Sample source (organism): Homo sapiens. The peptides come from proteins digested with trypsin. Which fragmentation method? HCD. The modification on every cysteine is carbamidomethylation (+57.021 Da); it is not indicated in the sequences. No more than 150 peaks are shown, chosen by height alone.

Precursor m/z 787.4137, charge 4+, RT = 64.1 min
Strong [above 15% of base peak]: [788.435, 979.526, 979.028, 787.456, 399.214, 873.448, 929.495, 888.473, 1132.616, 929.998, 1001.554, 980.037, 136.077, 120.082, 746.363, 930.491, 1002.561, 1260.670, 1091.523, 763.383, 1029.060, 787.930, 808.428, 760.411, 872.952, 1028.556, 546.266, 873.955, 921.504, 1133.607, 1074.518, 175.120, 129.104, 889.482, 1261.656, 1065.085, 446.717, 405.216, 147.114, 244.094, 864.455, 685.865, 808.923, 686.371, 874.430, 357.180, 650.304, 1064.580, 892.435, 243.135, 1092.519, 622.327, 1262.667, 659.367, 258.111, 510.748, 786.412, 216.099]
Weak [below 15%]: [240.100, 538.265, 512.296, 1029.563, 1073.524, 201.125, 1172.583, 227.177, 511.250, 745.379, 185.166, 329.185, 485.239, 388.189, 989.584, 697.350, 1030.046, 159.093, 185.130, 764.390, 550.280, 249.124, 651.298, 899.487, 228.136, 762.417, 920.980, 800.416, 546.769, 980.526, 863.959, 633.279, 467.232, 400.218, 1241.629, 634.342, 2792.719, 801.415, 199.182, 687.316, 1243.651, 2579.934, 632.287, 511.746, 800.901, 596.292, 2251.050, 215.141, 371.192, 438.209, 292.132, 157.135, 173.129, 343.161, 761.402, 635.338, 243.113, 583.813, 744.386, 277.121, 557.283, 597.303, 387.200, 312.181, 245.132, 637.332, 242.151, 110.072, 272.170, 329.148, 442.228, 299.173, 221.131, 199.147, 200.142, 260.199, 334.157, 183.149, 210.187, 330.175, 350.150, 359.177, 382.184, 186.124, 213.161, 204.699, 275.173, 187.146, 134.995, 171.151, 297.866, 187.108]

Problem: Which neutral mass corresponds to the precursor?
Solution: Taking the proton mass 1.00728 off the m/z and then multiplying by 4 gives 3145.626 Da.

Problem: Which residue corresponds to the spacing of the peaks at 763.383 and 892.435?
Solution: Peak-to-peak difference 129.052; matches glutamate (E), residue mass 129.043.

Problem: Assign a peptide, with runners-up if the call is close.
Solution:
  QYLMNLEQAVVLEQNLQMLQTFISHR: 0.99

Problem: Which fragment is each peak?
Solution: 110.072 = Imm-H, 120.082 = Imm-F, 136.077 = Imm-Y, 171.151 = VV-CO internal, 173.129 = IS-CO internal, 175.120 = y1, 185.166 = VL-CO internal, 199.147 = VV internal, 200.142 = NL-CO internal, 201.125 = IS internal, 213.161 = VL internal, 215.141 = LE-CO internal, 221.131 = TF-CO internal, 228.136 = NL internal, 240.100 = EQ-H2O internal, 242.151 = LQ internal, 243.135 = LE internal, 245.132 = LM internal, 249.124 = TF internal, 258.111 = EQ internal, 292.132 = b2, 299.173 = QAV internal, 312.181 = y2, 329.148 = EQA internal, 357.180 = NLE internal, 359.177 = LMN internal, 382.184 = y3-NH3, 387.200 = b3-H2O, 388.189 = b3-NH3, 399.214 = y3, 400.218 = y3 13C, 405.216 = b3, 485.239 = NLEQ internal, 512.296 = y4, 622.327 = y10-NH3++, 632.287 = b5-H2O, 633.279 = b5-NH3, 650.304 = b5, 659.367 = y5, 744.386 = y12++, 745.379 = b6-H2O, 746.363 = b6-NH3, 760.411 = y6, 763.383 = b6, 764.390 = b6 13C, 808.428 = y13++, 808.923 = y13++ 13C, 863.959 = y14-H2O++, 872.952 = y14++, 873.448 = y14++ 13C, 873.955 = y14++ 13C2, 874.430 = b7-H2O, 888.473 = y7, 889.482 = y7 13C, 892.435 = b7, 920.980 = y15-NH3++, 929.495 = y15++, 929.998 = y15++ 13C, 979.028 = y16++, 979.526 = y16++ 13C, 1001.554 = y8, 1002.561 = y8 13C, 1028.556 = y17++, 1029.060 = y17++ 13C, 1029.563 = y17++ 13C2, 1073.524 = b9-H2O, 1074.518 = b9-NH3, 1091.523 = b9, 1092.519 = b9 13C, 1132.616 = y9, 1172.583 = b10-H2O, 1243.651 = y10-NH3, 1260.670 = y10

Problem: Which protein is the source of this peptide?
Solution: E3 ubiquitin-protein ligase UBR5 (UBR5, O95071), residues 890 to 915.

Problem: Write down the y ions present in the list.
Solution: y1, y2, y3, y4, y5, y6, y7, y8, y9, y10, y12, y13, y14, y15, y16 and y17.

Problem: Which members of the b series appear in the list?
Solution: b2, b3, b5, b6, b7 and b9.

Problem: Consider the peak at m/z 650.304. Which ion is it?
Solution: The ion b5 gives the peak at m/z 650.304; it corresponds to the first 5 residues (QYLMN), charge 1+.